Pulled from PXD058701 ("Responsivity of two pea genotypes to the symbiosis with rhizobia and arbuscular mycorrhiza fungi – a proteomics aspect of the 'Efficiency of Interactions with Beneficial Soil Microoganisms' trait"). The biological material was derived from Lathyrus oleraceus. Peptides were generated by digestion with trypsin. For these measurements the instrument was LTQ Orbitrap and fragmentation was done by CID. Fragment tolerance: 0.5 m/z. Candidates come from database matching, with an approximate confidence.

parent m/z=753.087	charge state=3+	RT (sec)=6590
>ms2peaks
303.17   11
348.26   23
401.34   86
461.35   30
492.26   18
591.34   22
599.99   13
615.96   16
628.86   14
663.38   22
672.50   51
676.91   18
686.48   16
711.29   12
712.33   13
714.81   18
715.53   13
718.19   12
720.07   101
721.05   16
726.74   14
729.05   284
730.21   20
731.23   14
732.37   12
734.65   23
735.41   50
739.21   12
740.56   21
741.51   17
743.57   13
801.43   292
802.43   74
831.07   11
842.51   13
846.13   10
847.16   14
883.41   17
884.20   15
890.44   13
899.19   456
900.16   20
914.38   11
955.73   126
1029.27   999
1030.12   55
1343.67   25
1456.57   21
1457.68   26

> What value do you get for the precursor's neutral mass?
Multiplying (m/z − 1.00728) by 3 gives a neutral mass of 2256.239 Da.

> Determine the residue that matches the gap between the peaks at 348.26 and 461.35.
The residue mass of leucine or isoleucine (L/I) is 113.08, which matches the gap of 113.09.

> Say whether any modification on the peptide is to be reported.
Negative.

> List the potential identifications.
SIFLPFLSTSHIIPLVDMAR
Confidence: high
Other possibilities: none

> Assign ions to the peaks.
348.26 -> b(3) | 401.34 -> y(7)^2 | 461.35 -> b(4) | 591.34 -> y(5) | 663.38 -> b(12)-H2O^2 | 672.50 -> b(12)^2 | 720.07 -> b(13)-H2O^2 | 729.05 -> b(13)^2 | 801.43 -> y(7) | 802.43 -> y(7) M+1 | 899.19 -> y(16)^2 | 955.73 -> y(17)^2 | 1029.27 -> y(18)^2 | 1343.67 -> b(12)

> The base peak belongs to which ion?
The peak at m/z 1029.27 belongs to y(18)^2, i.e. the last 18 residues (FLPFLSTSHIIPLVDMAR), charge 2+.

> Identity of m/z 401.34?
The ion y(7)^2 accounts for m/z 401.34: the last 7 residues (PLVDMAR), charge 2+.

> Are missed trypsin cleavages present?
No missed sites.